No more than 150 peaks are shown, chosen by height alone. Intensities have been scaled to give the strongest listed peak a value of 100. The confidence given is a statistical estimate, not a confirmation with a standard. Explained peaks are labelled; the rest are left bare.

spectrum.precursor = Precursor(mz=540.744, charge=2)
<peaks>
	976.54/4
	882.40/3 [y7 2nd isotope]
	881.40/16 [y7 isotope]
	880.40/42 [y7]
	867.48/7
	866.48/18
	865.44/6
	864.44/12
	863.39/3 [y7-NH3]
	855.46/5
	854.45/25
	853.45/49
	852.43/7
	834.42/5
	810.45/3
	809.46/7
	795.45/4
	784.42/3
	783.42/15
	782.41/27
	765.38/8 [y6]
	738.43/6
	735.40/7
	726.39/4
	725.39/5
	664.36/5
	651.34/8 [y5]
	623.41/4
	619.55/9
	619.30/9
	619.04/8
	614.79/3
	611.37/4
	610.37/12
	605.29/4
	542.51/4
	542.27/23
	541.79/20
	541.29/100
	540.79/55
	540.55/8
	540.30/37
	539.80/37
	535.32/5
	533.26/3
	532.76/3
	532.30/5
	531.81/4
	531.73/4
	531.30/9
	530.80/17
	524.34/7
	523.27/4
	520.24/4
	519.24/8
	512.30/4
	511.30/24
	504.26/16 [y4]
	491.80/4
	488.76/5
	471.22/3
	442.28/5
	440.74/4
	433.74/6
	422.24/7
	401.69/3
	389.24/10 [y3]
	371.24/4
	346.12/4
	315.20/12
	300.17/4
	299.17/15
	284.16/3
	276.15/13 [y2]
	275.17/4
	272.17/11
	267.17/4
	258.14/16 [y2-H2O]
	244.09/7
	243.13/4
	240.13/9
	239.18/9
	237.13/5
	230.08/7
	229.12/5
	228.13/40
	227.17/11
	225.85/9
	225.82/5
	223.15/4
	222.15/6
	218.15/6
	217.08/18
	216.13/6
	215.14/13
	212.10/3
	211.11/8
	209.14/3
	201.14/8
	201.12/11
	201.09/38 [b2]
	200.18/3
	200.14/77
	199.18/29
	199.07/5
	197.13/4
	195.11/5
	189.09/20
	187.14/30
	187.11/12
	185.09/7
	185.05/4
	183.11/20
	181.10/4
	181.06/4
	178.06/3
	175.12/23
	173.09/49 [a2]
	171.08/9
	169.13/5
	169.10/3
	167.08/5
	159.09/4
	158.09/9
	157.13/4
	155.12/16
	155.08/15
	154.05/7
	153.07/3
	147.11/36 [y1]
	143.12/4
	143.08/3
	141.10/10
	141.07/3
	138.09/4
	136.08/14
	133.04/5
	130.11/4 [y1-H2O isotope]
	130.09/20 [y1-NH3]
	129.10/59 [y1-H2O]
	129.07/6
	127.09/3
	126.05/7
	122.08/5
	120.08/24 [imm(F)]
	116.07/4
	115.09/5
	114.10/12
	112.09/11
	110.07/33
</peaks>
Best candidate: AEDNFN[Deamidated]LEK
How sure: 98%
PTMs: deamidation on N6
Chemical formula: C46H69N11O19
From protein: Protein polybromo-1 (PBRM1, Q86U86)
Species: Homo sapiens

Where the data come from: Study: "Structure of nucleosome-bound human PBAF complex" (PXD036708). Sample organism: Homo sapiens. Structural study of the recombinant 13-subunit human PBAF chromatin remodeling complex bound to an in vitro acetylated nucleosome in the ADP-BeF3 state. Cross-linking mass spectrometry of the PBAF-nucleosome complex supported cryo-EM model building; the three runs are repeat injections of one cross-linked sample. The sample: strain: Expi293F; material: purified recombinant PBAF complex bound to acetylated nucleosome; treatment: DSS cross-linking with ADP-BeF3. Digestion of the proteins employed trypsin. Precursors were fragmented using HCD; instrument: Q Exactive.